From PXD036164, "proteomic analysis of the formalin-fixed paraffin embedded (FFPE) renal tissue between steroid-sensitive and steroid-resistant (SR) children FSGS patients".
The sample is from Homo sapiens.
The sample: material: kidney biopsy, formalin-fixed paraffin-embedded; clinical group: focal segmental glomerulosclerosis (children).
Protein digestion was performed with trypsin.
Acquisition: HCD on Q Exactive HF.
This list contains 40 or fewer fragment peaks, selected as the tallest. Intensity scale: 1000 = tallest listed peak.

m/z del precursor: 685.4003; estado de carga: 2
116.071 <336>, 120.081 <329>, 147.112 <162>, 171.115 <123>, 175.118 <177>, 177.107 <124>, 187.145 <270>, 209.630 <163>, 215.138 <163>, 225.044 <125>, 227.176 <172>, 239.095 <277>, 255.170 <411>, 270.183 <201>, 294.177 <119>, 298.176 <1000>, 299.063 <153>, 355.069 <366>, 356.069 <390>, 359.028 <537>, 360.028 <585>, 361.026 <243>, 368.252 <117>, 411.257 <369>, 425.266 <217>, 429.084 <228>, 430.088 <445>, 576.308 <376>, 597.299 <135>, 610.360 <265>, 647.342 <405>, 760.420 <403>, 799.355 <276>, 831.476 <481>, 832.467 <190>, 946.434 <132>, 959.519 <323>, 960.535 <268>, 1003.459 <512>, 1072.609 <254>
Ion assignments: y1+ +R (175.118), y5+ (576.308), y6+ +A (647.342), y7+ +L (760.420), y8+ +A (831.476), y9+ +Q (959.519), y10+ +L (1072.609), b3+ +(fo)-VAV (298.176), b4+ +L (411.257), b6+ +QA (610.360), a2+ (171.115), a3+ (270.183)
Candidate sequences: {"(fo)-VAVLQALASTVNR": "85%", "another sequence or form": "15%"}
Modified residues: formylation on the N-terminus
Calculated monoisotopic mass: 1368.7725 Da
Precursor mass error: +9.9 ppm
Intensity explained: 37%
Cleavages seen: 7 of 12
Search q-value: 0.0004
Organism: Homo sapiens